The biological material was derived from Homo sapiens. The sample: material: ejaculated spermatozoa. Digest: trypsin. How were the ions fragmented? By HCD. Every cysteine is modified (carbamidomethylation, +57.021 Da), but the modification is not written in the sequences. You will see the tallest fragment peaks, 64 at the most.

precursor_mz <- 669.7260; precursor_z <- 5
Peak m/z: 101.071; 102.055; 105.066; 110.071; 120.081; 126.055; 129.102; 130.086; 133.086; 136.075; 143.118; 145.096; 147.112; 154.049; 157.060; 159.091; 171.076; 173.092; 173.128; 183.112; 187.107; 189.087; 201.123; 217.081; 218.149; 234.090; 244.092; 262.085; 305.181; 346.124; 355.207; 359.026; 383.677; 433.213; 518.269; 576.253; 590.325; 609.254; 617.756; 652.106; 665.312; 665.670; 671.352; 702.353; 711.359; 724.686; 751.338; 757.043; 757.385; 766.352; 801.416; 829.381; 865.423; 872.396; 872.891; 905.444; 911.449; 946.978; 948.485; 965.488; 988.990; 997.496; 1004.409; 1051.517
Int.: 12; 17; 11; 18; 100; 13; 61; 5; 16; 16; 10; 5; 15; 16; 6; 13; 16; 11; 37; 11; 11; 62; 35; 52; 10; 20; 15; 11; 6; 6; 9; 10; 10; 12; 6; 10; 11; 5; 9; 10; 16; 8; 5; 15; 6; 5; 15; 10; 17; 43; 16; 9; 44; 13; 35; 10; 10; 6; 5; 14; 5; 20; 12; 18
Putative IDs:
1) SEETKENEGFTVTAEGKGQGTLSVVTM[Oxidation]YHAK (0.99)
Modifications: oxidation on M27 | Calculated monoisotopic mass: 3343.5878 Da | Precursor mass error: +1.7 ppm | From protein: Complement C3 (C3, P01024) | Residues: 1321-1351 | Species: Homo sapiens | Observed mass: 3343.594 Da | Residues the ladder does not order: S1-E2, T4-G9, T11-V12, E15-L22, S23-V24
Annotation: y_1 = 147.112 | y_2 = 218.149 | y_3 = 355.207 | y_4 = 518.269 | y_5 = 665.312 | y_6 = 766.352 | y_6++ = 383.677 | y_7 = 865.423 | y_7++ = 433.213 | y_9 = 1051.517 | y_17++ = 911.449 | y_18++ = 946.978 | y_19++ = 997.496 | b_2 = 217.081 | b_3 = 346.124 | b_9 = 1004.409 | b_10++ = 576.253 | y_1-H2O = 129.102 | y_1-NH3 = 130.086 | y_2-NH3 = 201.123 | y_6-CH4SO = 702.353 | y_7-CH4SO = 801.416 | y_19-NH3++ = 988.990 | b_11-H2O++ = 617.756 | a_2 = 189.087 | internal TA-CO = 145.096 | internal TA = 173.092 | internal SV = 187.107 | internal EN = 244.092 | imm Q = 101.071 | imm E = 102.055 | imm H = 110.071 | imm F = 120.081 | imm Y = 136.075